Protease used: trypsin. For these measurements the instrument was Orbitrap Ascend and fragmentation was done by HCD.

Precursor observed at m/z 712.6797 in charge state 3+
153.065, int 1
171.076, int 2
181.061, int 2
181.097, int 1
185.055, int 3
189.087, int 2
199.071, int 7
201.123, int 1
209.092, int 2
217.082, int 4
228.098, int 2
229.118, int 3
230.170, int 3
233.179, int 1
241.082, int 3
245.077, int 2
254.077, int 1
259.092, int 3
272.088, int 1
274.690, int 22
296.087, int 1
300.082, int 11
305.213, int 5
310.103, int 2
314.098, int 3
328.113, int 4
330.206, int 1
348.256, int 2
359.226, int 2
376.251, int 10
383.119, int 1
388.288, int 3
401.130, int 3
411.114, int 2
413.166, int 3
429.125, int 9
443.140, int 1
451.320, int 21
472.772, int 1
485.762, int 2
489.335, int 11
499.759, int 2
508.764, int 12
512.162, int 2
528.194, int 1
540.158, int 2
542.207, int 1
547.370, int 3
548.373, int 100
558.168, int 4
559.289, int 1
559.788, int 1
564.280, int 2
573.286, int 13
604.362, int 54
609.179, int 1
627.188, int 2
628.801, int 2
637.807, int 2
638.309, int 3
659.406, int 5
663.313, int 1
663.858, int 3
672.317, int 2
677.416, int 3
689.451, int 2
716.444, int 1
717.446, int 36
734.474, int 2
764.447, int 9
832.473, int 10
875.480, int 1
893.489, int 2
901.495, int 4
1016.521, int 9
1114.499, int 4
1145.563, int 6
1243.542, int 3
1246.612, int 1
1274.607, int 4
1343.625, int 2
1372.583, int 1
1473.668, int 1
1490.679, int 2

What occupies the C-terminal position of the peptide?
The residue is lysine (K).

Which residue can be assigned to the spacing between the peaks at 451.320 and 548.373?
A difference of 97.053 is observed; it matches proline (P), residue mass 97.053.

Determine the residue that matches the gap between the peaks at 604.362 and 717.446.
Measured gap 113.084 versus residue mass 113.084: a match to leucine or isoleucine (L/I).

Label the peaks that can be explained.
451.320 [y1], 548.373 [y2], 274.690 [y2^2+], 677.416 [y3], 764.447 [y4], 893.489 [y5], 376.251 [b1], 489.335 [b2], 604.362 [b3], 717.446 [b4], 832.473 [b5], 1114.499 [b7], 1243.542 [b8], 1372.583 [b9], 659.406 [y3-H2O], 330.206 [y3-H2O^2+], 875.480 [y5-H2O], 901.495 [b6-H3PO4], 1016.521 [b7-H3PO4], 1145.563 [b8-H3PO4], 1274.607 [b9-H3PO4], 1490.679 [b11-H3PO4], 348.256 [a1], 689.451 [a4], 189.087 [internal ES-CO], 199.071 [internal ES-H2O], 201.123 [internal LD-CO], 217.082 [internal ES], 229.118 [internal LD], 241.082 [internal EE-H2O], 245.077 [internal DE], 259.092 [internal EE], 305.213 [tag ion]

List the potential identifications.
- (tmtpro)-ALDIDS(ph)DEESEPK(tmtpro) [secure, 99%]

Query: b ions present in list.
b1, b2, b3, b4, b5, b7, b8 and b9.

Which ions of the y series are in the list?
y1, y2, y3, y4 and y5.